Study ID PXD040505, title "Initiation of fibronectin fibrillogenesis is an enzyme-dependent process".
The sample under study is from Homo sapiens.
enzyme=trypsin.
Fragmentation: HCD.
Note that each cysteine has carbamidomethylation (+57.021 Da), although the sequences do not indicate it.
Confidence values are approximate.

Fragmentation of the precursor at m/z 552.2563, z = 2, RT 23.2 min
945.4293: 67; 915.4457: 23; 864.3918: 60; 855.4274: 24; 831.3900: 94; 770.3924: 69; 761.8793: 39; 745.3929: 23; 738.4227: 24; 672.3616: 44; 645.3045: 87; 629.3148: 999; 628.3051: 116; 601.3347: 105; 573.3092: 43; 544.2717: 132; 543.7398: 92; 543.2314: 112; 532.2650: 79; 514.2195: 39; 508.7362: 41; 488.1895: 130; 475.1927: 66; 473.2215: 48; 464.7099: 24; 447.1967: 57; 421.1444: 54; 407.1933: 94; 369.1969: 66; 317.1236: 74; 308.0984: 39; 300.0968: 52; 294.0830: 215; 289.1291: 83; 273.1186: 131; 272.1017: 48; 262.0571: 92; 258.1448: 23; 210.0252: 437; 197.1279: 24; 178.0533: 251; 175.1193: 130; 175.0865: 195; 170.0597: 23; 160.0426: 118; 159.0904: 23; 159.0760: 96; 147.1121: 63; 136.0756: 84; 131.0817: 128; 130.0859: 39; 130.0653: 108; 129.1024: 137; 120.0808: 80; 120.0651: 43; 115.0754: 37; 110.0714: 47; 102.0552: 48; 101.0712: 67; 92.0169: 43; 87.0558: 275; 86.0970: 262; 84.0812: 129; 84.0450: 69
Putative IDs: {"SANW[Oxidation]PYGHR": "very likely, 90%"}
Calculated mass: 1102.4944 Da | From protein: Lysyl oxidase homolog 3 (LOXL3, P58215) | Protein positions: 567-575 | Species: Homo sapiens | Precursor neutral mass: 1102.498 Da
Matched peaks: y1 (175.1193), y3 (369.1969), y4 (532.2650), y5 (629.3148), y6 (831.3900), y7 (945.4293), y7++ (473.2215), y8++ (508.7362), b2 (159.0760), b3 (273.1186), b4 (475.1927), y7-NH3++ (464.7099), a2 (131.0817), a4 (447.1967), p-NH3++ (543.7398), Imm-N (87.0558), Imm-H (110.0714), Imm-Y (136.0756), Imm-W (159.0904)